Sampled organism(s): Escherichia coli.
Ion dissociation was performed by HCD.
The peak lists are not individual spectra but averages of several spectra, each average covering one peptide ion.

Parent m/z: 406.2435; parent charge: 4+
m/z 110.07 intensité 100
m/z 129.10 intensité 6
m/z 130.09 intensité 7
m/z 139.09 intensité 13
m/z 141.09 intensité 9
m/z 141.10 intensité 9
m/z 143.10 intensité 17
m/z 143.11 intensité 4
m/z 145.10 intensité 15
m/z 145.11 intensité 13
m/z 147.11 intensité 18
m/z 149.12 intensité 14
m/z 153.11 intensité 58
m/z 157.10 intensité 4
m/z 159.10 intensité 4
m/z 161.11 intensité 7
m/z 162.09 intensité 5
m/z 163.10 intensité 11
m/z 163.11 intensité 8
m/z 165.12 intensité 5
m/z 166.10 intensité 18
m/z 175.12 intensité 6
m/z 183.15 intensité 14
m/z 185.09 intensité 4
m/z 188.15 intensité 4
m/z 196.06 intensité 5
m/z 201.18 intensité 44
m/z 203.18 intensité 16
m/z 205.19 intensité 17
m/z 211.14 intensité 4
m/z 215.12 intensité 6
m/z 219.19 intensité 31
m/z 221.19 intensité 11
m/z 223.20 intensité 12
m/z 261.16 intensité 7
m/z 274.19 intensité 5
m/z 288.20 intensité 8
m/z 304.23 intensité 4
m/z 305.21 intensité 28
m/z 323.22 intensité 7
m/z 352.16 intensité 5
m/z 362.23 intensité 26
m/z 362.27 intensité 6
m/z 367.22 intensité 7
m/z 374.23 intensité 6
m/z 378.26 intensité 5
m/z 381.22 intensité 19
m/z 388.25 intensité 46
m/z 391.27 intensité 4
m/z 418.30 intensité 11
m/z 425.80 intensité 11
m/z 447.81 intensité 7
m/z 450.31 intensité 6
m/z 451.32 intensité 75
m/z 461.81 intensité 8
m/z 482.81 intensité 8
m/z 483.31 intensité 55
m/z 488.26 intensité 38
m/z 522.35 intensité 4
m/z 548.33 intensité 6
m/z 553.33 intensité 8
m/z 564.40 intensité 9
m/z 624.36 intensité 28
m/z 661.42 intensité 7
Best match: (itraq8)-TFAHVDPVK(itraq8) (99%)
Modifications: an iTRAQ 8-plex tag on the N-terminus and an iTRAQ 8-plex tag on K9
Elemental formula: C61[13C]14H120N18[15N]2O19
Theoretical neutral mass: 1620.9449 Da
Explained intensity: 31%
Protein: Succinate dehydrogenase flavoprotein subunit (sdhA, P0AC41)
Residues: 336-344
Taxon: Escherichia coli
Residues whose order the peaks leave open: T1-F2, V5-D6, P7-V8
Fragment assignments:
m/z 110.07 intensité 100 "Imm-H"
m/z 129.10 intensité 6 "unassigned"
m/z 130.09 intensité 7 "unassigned"
m/z 139.09 intensité 13 "unassigned"
m/z 141.09 intensité 9 "unassigned"
m/z 141.10 intensité 9 "unassigned"
m/z 143.10 intensité 17 "unassigned"
m/z 143.11 intensité 4 "unassigned"
m/z 145.10 intensité 15 "unassigned"
m/z 145.11 intensité 13 "unassigned"
m/z 147.11 intensité 18 "unassigned"
m/z 149.12 intensité 14 "unassigned"
m/z 153.11 intensité 58 "unassigned"
m/z 157.10 intensité 4 "unassigned"
m/z 159.10 intensité 4 "unassigned"
m/z 161.11 intensité 7 "unassigned"
m/z 162.09 intensité 5 "unassigned"
m/z 163.10 intensité 11 "unassigned"
m/z 163.11 intensité 8 "unassigned"
m/z 165.12 intensité 5 "unassigned"
m/z 166.10 intensité 18 "unassigned"
m/z 175.12 intensité 6 "unassigned"
m/z 183.15 intensité 14 "unassigned"
m/z 185.09 intensité 4 "unassigned"
m/z 188.15 intensité 4 "unassigned"
m/z 196.06 intensité 5 "unassigned"
m/z 201.18 intensité 44 "unassigned"
m/z 203.18 intensité 16 "unassigned"
m/z 205.19 intensité 17 "unassigned"
m/z 211.14 intensité 4 "unassigned"
m/z 215.12 intensité 6 "unassigned"
m/z 219.19 intensité 31 "unassigned"
m/z 221.19 intensité 11 "unassigned"
m/z 223.20 intensité 12 "unassigned"
m/z 261.16 intensité 7 "unassigned"
m/z 274.19 intensité 5 "unassigned"
m/z 288.20 intensité 8 "unassigned"
m/z 304.23 intensité 4 "unassigned"
m/z 305.21 intensité 28 "cleaved tag"
m/z 323.22 intensité 7 "unassigned"
m/z 352.16 intensité 5 "HVD internal"
m/z 362.23 intensité 26 "unassigned"
m/z 362.27 intensité 6 "unassigned"
m/z 367.22 intensité 7 "unassigned"
m/z 374.23 intensité 6 "unassigned"
m/z 378.26 intensité 5 "a1"
m/z 381.22 intensité 19 "b4++"
m/z 388.25 intensité 46 "unassigned"
m/z 391.27 intensité 4 "unassigned"
m/z 418.30 intensité 11 "unassigned"
m/z 425.80 intensité 11 "unassigned"
m/z 447.81 intensité 7 "unassigned"
m/z 450.31 intensité 6 "unassigned"
m/z 451.32 intensité 75 "y1"
m/z 461.81 intensité 8 "unassigned"
m/z 482.81 intensité 8 "unassigned"
m/z 483.31 intensité 55 "unassigned"
m/z 488.26 intensité 38 "b6++"
m/z 522.35 intensité 4 "unassigned"
m/z 548.33 intensité 6 "unassigned"
m/z 553.33 intensité 8 "b2"
m/z 564.40 intensité 9 "unassigned"
m/z 624.36 intensité 28 "b3"
m/z 661.42 intensité 7 "unassigned"